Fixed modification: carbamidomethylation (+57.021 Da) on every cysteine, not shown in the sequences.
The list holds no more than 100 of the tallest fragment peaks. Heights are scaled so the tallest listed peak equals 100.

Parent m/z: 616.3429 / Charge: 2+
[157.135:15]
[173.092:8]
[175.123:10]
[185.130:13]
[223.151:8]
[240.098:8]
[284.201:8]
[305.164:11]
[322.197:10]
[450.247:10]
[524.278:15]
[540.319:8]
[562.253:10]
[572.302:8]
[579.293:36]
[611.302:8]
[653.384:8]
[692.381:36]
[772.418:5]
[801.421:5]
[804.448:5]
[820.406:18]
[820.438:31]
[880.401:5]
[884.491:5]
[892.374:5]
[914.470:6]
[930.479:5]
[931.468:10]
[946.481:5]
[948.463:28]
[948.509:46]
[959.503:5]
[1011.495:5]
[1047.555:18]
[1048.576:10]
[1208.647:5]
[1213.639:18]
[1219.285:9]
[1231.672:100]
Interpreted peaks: y_1 +R = 175.123 | y_3 +QF = 450.247 | y_4 +E = 579.293 | y_5 +L = 692.381 | y_6 +Q = 820.438 | y_7 +Q = 948.509 | y_8 +V = 1047.555 | y_8 2+ = 524.278 | b_2 +AL = 185.130 | b_3 +V = 284.201 | b_5 +QQ = 540.319 | y_2-NH3 = 305.164 | y_4-NH3 = 562.253 | y_7-H2O = 930.479 | y_7-NH3 = 931.468 | y_9-NH3 2+ = 572.302 | a_2 = 157.135
Putative peptide: ALVQQLEQFR, very strong
Modifications: none; Theoretical neutral mass: 1230.6721 Da; Mass error: -0.7 ppm; Explained intensity: 50%; Backbone bonds with an ion: 7 of 9; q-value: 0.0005; Protein match: Apolipoprotein A-IV (Apoa4, P06728); Species: Mus musculus; Observed mass: 1230.671 Da

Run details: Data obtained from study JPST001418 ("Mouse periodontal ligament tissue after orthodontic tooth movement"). Sample source (organism): Mus musculus. Sample details: strain: C57BL/6J; material: periodontal ligament, distal side (tension); treatment: none (contralateral control molar); time: 14 days. Proteins were proteolysed with trypsin. Analysis was carried out on TripleTOF 5600.